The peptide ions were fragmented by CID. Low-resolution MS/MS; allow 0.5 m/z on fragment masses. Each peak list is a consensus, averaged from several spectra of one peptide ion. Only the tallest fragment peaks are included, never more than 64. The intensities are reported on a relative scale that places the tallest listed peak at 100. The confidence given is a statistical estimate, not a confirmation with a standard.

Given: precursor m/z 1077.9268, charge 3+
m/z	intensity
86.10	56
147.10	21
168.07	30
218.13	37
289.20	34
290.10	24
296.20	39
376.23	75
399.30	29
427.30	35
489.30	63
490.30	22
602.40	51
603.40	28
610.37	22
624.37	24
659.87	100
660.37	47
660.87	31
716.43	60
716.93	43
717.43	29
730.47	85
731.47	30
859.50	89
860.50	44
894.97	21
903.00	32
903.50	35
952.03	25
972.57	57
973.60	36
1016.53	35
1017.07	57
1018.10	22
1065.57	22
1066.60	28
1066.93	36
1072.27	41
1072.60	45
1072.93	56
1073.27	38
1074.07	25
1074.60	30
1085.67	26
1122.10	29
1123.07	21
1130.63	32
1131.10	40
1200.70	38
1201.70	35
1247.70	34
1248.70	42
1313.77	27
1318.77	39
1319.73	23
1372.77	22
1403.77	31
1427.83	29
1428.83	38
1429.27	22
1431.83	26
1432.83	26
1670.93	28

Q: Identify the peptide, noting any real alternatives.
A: VTLLPVSHSEALALMNQNLDLLEGAILSAAK
Confidence in the match: 99%

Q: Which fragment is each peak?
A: 86.10: immonium L/I; 147.10: y1; 218.13: y2; 289.20: y3; 296.20: b3-H2O; 376.23: y4; 399.30: a4; 427.30: b4; 489.30: y5; 490.30: y5 M+1; 602.40: y6; 624.37: b12++; 659.87: b13++; 716.43: b14++; 730.47: y8; 731.47: y8 M+1; 859.50: y9; 860.50: y9 M+1; 903.00: b17++; 972.57: y10; 973.60: y10 M+1; 1016.53: b19++; 1072.27: precursor-H2O+++; 1085.67: y11; 1131.10: b21++; 1200.70: y12; 1201.70: y12 M+1; 1247.70: b12; 1313.77: y13; 1318.77: b13; 1319.73: b13 M+1; 1427.83: y14; 1428.83: b27++; 1431.83: b14; 1432.83: b14 M+1